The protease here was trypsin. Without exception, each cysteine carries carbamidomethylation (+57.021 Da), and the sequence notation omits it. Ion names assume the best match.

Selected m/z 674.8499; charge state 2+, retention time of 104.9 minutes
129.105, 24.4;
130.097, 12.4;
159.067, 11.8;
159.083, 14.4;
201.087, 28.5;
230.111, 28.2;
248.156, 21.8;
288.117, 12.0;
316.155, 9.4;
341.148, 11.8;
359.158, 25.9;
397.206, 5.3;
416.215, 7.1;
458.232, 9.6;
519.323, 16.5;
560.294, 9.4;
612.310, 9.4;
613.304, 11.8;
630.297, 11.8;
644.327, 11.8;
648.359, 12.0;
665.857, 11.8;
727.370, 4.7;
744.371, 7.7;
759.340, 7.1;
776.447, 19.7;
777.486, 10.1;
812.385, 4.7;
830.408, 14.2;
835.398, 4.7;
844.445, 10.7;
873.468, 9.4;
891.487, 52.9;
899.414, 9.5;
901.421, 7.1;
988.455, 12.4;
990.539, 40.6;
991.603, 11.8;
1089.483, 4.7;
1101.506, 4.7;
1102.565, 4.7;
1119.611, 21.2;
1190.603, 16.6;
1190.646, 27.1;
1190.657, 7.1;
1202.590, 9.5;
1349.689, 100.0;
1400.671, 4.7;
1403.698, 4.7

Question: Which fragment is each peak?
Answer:
891.487  y8
990.539  y9
201.087  int AE
230.111  b3
1190.646  y11
359.158  b4
248.156  y2
1119.611  y10
776.447  y7
519.323  y5
988.455  b10
288.117  int ESA
648.359  y6
665.857  p-H2O²⁺
341.148  b4-H2O
458.232  b5
899.414  b9-H2O
1202.590  b12
560.294  y10²⁺
873.468  y8-H2O
416.215  int KESA
812.385  b8-H2O
1102.565  y10-NH3

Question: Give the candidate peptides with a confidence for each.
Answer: SAAEVDKESALTK
Probability correct: 99%
Also possible: n/a